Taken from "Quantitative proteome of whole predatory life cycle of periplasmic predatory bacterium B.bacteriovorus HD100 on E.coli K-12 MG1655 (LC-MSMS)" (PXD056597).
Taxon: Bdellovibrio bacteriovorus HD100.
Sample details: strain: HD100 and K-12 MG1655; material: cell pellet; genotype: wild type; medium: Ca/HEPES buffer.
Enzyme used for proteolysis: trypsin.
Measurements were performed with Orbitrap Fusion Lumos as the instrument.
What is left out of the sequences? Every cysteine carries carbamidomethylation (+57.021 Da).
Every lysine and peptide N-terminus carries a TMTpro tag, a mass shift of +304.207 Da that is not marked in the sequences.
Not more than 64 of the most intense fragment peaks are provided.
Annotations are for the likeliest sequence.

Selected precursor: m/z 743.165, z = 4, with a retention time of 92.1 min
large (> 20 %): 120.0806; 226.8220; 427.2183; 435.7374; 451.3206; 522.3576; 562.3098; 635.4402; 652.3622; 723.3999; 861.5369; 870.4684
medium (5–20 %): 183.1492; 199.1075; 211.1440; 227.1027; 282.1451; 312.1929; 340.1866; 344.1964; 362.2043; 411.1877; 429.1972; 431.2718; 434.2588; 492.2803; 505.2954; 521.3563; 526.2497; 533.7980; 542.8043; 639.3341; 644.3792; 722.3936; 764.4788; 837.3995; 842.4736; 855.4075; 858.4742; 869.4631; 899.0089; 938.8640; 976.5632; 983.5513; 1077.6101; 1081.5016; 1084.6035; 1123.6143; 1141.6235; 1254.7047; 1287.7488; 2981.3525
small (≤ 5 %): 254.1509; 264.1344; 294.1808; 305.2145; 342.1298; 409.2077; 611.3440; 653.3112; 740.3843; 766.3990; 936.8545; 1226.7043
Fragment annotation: 120.0806 -> immonium F | 183.1492 -> internal-LP-CO | 199.1075 -> internal-PT | 211.1440 -> internal-LP | 227.1027 -> internal-EP | 294.1808 -> internal-LPT-H2O | 305.2145 -> whole tag | 312.1929 -> internal-LPT | 340.1866 -> internal-EPL | 342.1298 -> internal-DPE | 427.2183 -> internal-PLTD | 429.1972 -> internal-PTTE | 431.2718 -> y5++ | 434.2588 -> b1 | 451.3206 -> y1 | 505.2954 -> b2 | 522.3576 -> y2 | 526.2497 -> internal-PTTEP | 635.4402 -> y3 | 639.3341 -> internal-PTTEPL | 644.3792 -> y9++ | 652.3622 -> b3 | 653.3112 -> internal-PLTDPE | 723.3999 -> b4 | 764.4788 -> y4 | 842.4736 -> a5 | 858.4742 -> y13++ | 861.5369 -> y5 | 870.4684 -> b5 | 976.5632 -> y6 | 983.5513 -> b6 | 1077.6101 -> y7 | 1084.6035 -> b7 | 1123.6143 -> b8-H2O | 1141.6235 -> b8 | 1226.7043 -> a9 | 1254.7047 -> b9 | 1287.7488 -> y9
Top candidate: EAFAFLTGLPTTEPLTDPELAK
Conf.: near certain, 99%
Chemical formula: C125[13C]14H219N25[15N]4O41; Cleavages seen: 17 of 21; From protein: Transporter (B9G79_14060, A0A1Z3NAW0); Organism: Bdellovibrio bacteriovorus